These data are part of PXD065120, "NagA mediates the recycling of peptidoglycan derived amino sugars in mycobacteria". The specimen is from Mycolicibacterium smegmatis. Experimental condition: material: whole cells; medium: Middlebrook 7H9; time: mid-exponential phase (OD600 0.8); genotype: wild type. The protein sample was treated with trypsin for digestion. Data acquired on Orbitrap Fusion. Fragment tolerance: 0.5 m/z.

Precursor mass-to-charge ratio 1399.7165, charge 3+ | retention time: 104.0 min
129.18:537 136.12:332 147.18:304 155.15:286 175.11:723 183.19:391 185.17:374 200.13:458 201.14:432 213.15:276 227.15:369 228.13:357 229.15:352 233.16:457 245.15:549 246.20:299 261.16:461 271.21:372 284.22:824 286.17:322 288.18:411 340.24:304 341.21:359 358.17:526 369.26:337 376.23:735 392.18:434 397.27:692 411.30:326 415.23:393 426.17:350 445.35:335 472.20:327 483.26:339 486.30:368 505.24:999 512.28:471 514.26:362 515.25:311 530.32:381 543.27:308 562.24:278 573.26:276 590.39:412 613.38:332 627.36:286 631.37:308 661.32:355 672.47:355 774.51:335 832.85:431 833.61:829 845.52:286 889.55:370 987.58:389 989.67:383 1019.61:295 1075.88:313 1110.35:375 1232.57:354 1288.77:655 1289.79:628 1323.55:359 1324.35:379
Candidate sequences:
* LFDELGVNVNNGLSDLYDKIEALPASQREEIIEDLHK: fairly high, 90%
Calculated mass: 4196.1277 Da
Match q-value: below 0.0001
Source protein: Isocitrate dehydrogenase [NADP] (MSMEG_1654, A0QSZ3)
Taxon: Mycolicibacterium smegmatis
Order not shown by the fragments: L1-F2, L5-V7, N8-V9, N10-D18, K19-E33
Annotation: 147.18 y1 | 284.22 y2 | 397.27 y3 | 512.28 y4 | 1110.35 y19++ | 261.16 b2 | 376.23 b3 | 505.24 b4 | 774.51 b7 | 987.58 b9 | 358.17 b3-H2O | 233.16 a2 | 136.12 imm. Y